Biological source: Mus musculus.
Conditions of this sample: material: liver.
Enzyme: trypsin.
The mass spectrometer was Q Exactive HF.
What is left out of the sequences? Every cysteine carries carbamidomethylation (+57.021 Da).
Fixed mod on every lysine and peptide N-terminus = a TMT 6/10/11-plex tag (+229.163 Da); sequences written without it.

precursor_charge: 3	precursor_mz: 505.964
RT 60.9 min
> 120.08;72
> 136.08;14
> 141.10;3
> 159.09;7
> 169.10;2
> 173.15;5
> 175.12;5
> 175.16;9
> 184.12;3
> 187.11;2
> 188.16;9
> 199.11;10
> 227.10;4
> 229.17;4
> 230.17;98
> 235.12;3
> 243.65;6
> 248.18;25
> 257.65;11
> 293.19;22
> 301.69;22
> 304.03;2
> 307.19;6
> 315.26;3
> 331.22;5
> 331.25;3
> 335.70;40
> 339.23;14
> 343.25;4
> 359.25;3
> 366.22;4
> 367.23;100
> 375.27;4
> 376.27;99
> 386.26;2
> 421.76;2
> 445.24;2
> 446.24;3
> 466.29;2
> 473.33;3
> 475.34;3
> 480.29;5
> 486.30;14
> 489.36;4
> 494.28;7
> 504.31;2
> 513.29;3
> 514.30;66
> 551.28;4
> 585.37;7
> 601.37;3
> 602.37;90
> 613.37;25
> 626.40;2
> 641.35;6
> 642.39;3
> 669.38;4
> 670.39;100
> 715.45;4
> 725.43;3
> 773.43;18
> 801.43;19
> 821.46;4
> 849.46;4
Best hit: HFVGMLPEK (99%)
Modified residues: only the fixed ones; Chemical formula: C65[13C]8H116N14[15N]2O16S; Theoretical neutral mass: 1514.8685 Da; Matched intensity: 80%; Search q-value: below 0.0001; From protein: Destrin (Dstn, Q9R0P5); Protein positions: 70-78; Protein's organism: Mus musculus; Measured neutral mass: 1514.870 Da; Order not fixed by the main ion series: P7-E8
Peak labels: 120.08 (F immonium) | 184.12 (b1(2+)) | 199.11 (PE-CO internal) | 227.10 (PE internal) | 230.17 (whole tag) | 257.65 (b2(2+)) | 301.69 (y3(2+)) | 307.19 (b3(2+)) | 335.70 (b4(2+)) | 339.23 (a1) | 359.25 (y1-NH3) | 367.23 (b1) | 376.27 (y1) | 486.30 (a2) | 514.30 (b2) | 585.37 (a3) | 602.37 (y3) | 613.37 (b3) | 642.39 (a4) | 670.39 (b4) | 715.45 (y4) | 773.43 (a5) | 801.43 (b5)